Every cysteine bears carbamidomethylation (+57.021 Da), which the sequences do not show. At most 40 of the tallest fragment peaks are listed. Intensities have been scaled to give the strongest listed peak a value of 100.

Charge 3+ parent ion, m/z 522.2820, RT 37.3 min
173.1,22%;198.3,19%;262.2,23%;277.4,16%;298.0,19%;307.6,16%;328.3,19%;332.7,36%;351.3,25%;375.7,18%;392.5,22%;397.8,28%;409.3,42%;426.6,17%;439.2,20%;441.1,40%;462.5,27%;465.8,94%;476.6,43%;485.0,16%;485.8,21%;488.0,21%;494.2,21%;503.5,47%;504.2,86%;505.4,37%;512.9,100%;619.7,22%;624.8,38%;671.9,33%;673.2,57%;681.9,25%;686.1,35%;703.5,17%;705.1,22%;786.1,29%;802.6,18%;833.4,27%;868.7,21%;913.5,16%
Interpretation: LLTPQ(deam)ESIEHVAAR
How sure: speculative, 25%
Competing matches: something else (fair, 75%)
Fragment ions:
173.1,22% = unknown;198.3,19% = unknown;262.2,23% = unknown;277.4,16% = unknown;298.0,19% = unknown;307.6,16% = unknown;328.3,19% = b3;332.7,36% = unknown;351.3,25% = unknown;375.7,18% = unknown;392.5,22% = unknown;397.8,28% = unknown;409.3,42% = unknown;426.6,17% = unknown;439.2,20% = unknown;441.1,40% = unknown;462.5,27% = unknown;465.8,94% = unknown;476.6,43% = unknown;485.0,16% = unknown;485.8,21% = unknown;488.0,21% = unknown;494.2,21% = unknown;503.5,47% = unknown;504.2,86% = unknown;505.4,37% = unknown;512.9,100% = unknown;619.7,22% = y11 2+;624.8,38% = b11 2+;671.9,33% = unknown;673.2,57% = unknown;681.9,25% = unknown;686.1,35% = unknown;703.5,17% = unknown;705.1,22% = unknown;786.1,29% = unknown;802.6,18% = unknown;833.4,27% = unknown;868.7,21% = unknown;913.5,16% = unknown

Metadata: Sample species: Verticillium longisporum. Sample conditions: strain: Vl43; material: culture supernatant (exoproteome); medium: simulated xylem medium; time: 4 days in test medium after 4 days pre-culture. Protease used: trypsin. The spectra come from LTQ Orbitrap Velos, and fragmentation was by CID. Expect fragment mass errors of up to 0.5 m/z.